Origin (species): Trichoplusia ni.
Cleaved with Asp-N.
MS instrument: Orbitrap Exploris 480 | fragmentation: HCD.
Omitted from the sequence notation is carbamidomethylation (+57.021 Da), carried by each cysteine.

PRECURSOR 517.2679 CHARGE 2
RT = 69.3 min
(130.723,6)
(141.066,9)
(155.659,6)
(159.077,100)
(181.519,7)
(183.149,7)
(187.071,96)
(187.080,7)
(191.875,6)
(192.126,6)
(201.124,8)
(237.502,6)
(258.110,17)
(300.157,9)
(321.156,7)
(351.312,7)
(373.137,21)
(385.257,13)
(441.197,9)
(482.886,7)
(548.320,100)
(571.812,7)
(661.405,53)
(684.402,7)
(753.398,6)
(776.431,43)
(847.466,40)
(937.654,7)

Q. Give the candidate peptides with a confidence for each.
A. {"DAADLPLRY": "near certain"}

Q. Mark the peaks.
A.
ion	m/z
a2	159.08
b2	187.07
b3	258.11
int. ADL	300.16
y2-NH3	321.16
b4	373.14
y4	548.32
y5	661.41
y6	776.43
y7	847.47

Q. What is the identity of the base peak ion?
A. m/z 159.077, ion a2, the first 2 residues (DA), charge 1+, minus CO.

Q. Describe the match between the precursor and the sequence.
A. The calculated value is m/z 517.2693, and the resulting error is -2.7 ppm.

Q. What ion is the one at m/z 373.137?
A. For m/z 373.137, the assignment is b4: the first 4 residues (DAAD), charge 1+.